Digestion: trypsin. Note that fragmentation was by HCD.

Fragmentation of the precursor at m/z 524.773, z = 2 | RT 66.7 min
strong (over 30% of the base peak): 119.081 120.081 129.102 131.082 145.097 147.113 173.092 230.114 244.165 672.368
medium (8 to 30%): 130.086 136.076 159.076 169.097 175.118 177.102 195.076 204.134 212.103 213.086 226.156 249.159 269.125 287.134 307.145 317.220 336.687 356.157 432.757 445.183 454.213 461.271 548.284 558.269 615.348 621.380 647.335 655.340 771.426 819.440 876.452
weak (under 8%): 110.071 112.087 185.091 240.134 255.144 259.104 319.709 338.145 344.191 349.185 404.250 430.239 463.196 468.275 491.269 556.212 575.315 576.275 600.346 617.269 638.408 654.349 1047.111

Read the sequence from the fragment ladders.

The precursor m/z of 524.773 at charge 2+ translates to a neutral mass of 1047.531 Da.

y series from the C-terminal end, starting value H2O + H+ (19.018):
y1 147.113: +128.095 = K
y2 204.134: +57.021 = G
y3 317.220: +113.086 = L/I
y4 404.250: +87.030 = S
y5 461.271: +57.021 = G
y6 575.315: +114.044 = N
y7 672.368: +97.053 = P
y8 819.440: +147.072 = F
y9 876.452: +57.012 = G
The gap from the last y ion to the whole peptide (MH+) is 172.09, which corresponds to possibly A + T

From the N-terminus, the b series, with one proton (1.007) as its origin:
b2 173.092: +172.085 = possibly A + T
b3 230.114: +57.022 = G

From these steps alone: [172.085]GFPNGSLGK. Leu and Ile weigh the same, so both are written L.

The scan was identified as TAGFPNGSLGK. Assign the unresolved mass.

172.085: TA, 172.085 by calculation
Whole peptide: calculated 1047.535 Da, measured 1047.531.

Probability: 0.99
Fragment annotation:
| m/z | ion |
|---|---|
| 230.114 | b3 |
| 672.368 | y7 |
| 145.097 | a2 |
| 173.092 | b2 |
| 120.081 | immonium F |
| 129.102 | y1-H2O |
| 147.113 | y1 |
| 819.440 | y8 |
| 212.103 | b3-H2O |
| 876.452 | y9 |
| 130.086 | y1-NH3 |
| 336.687 | y7^2+ |
| 461.271 | y5 |
| 269.125 | internal PNG |
| 317.220 | y3 |
| 204.134 | y2 |
| 356.157 | internal PNGS |
| 655.340 | y7-NH3 |
| 575.315 | y6 |
| 259.104 | internal NGS |
| 404.250 | y4 |